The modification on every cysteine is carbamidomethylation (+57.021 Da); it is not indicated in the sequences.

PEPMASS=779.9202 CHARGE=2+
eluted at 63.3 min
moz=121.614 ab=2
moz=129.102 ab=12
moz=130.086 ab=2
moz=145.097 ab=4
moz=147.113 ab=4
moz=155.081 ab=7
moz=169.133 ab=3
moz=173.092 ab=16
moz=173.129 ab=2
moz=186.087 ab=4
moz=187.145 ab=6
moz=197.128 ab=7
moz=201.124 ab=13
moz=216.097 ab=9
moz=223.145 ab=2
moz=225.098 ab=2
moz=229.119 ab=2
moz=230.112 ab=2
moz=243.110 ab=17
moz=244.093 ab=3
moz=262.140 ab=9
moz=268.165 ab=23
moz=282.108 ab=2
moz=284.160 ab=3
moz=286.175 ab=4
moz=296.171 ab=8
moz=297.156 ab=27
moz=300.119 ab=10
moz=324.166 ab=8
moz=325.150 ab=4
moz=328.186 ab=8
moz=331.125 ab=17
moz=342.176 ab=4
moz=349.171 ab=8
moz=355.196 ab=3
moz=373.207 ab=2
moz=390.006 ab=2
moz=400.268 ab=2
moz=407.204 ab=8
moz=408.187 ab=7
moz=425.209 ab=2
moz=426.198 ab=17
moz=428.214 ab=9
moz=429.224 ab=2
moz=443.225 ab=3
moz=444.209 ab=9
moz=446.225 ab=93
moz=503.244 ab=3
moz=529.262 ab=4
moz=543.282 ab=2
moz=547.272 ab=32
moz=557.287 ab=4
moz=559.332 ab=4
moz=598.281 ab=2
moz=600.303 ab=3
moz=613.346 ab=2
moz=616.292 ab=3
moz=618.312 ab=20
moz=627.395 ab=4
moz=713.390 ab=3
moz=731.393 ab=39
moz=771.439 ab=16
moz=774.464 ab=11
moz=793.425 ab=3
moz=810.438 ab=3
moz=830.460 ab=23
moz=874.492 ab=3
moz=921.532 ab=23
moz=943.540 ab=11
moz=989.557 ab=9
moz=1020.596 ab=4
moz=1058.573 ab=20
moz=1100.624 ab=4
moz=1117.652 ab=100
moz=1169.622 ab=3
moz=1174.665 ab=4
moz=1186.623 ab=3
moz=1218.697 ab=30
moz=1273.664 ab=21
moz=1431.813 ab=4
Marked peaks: 147.113 (y1 +K); 262.140 (y2 +D); 349.171 (y3 +S); 446.225 (y4 +P); 547.272 (y5 +T); 618.312 (y6 +A); 731.393 (y7 +L); 830.460 (y8 +V); 943.540 (y9 +L); 1058.573 (y10 +D); 1186.623 (y11 +Q); 1273.664 (y12 +S); 173.092 (b2 +AT); 286.175 (b3 +I); 373.207 (b4 +S); 616.292 (b6 +QD); 129.102 (y1-H2O); 130.086 (y1-NH3); 428.214 (y4-H2O); 529.262 (y5-H2O); 600.303 (y6-H2O); 713.390 (y7-H2O); 155.081 (b2-H2O); 268.165 (b3-H2O); 355.196 (b4-H2O); 598.281 (b6-H2O); 810.438 (b8-H2O); 145.097 (a2); 173.129 (internal IS-CO); 201.124 (internal IS); 216.097 (internal SQ); 229.119 (internal DL); 244.093 (internal QD); 282.108 (internal PSD-H2O); 300.119 (internal PSD); 328.186 (internal DLV); 331.125 (internal SQD); 444.209 (internal ISQD)
Sequence: ATISQDLVLATPSDK (99%)
Molecular formula: C67H115N17O25
Calculated monoisotopic mass: 1557.8250 Da
Bonds covered: 13 of 14
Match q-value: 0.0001
Protein's organism: Dreissena polymorpha
Observed mass: 1557.826 Da
Order not fixed by the main ion series: A1-T2
Likely co-fragmented peptide: QGGVTPVFFNIRPK, charge 2, m/z 780.43; its peaks: 186.087 (b2); 243.110 (b3); 342.176 (b4); 400.268 (y3); 443.225 (b5); 627.395 (y5); 774.464 (y6); 921.532 (y7); 1020.596 (y8); 1117.652 (y9); 1218.697 (y10); 1431.813 (y13)

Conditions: Organism of origin: Dreissena polymorpha. Peptides were generated by digestion with trypsin. Instrument = Q Exactive HF.